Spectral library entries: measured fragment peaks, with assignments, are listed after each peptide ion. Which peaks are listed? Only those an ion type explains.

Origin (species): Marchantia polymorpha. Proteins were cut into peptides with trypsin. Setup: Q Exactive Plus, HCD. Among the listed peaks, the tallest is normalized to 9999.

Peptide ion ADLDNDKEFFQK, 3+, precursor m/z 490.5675
• 101.071/2403 "imm. Q"
• 120.081/9999 "imm. F"
• 129.102/9372 "y1-H2O"
• 130.086/4159 "y1-NH3"
• 147.112/6829 "y1"
• 159.076/8058 "a2"
• 187.071/6250 "b2"
• 201.123/9746 "DL-CO internal"
• 229.118/3692 "DL internal"
• 230.077/1467 "DN internal"
• 257.160/3032 "y2-H2O"
• 258.144/5370 "y2-NH3"
• 275.171/3978 "y2"
• 422.241/2552 "y3"
• 528.260/4846 "y8^2+"
• 585.773/6012 "y9^2+"
• 633.800/1322 "y10-NH3^2+"
• 642.316/7564 "y10^2+"
• 691.316/1639 "y11-NH3^2+"
• 698.350/2830 "y5"
• 699.827/4541 "y11^2+"
• 826.447/2512 "y6"
• 1170.529/1525 "y9"
Estimated confidence: firm, 99%

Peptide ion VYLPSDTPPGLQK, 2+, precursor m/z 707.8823
• 129.102/332 "y1-H2O"
• 130.086/252 "y1-NH3"
• 136.075/1908 "imm. Y"
• 147.113/350 "y1"
• 157.097/485 "PS-CO internal"
• 183.150/232 "LP-CO internal"
• 185.092/751 "PS internal"
• 211.144/269 "LP internal"
• 235.144/6469 "a2"
• 257.160/200 "y2-H2O"
• 258.145/257 "y2-NH3"
• 263.138/9999 "b2"
• 275.170/181 "y2"
• 300.119/768 "PSD internal"
• 376.223/579 "b3"
• 401.166/786 "PSDT internal"
• 493.276/309 "PPGLQ internal"
• 511.272/987 "y10-H2O^2+"
• 520.274/7079 "y10^2+"
• 542.333/686 "y5"
• 567.810/264 "y11-H2O^2+"
• 576.816/1695 "y11^2+"
• 639.381/4567 "y6"
• 740.430/1810 "y7"
• 855.453/1086 "y8"
• 942.488/1952 "y9"
• 1021.530/720 "y10-H2O"
• 1039.539/8935 "y10"
• 1152.625/1003 "y11"
Estimated confidence: firm, 99%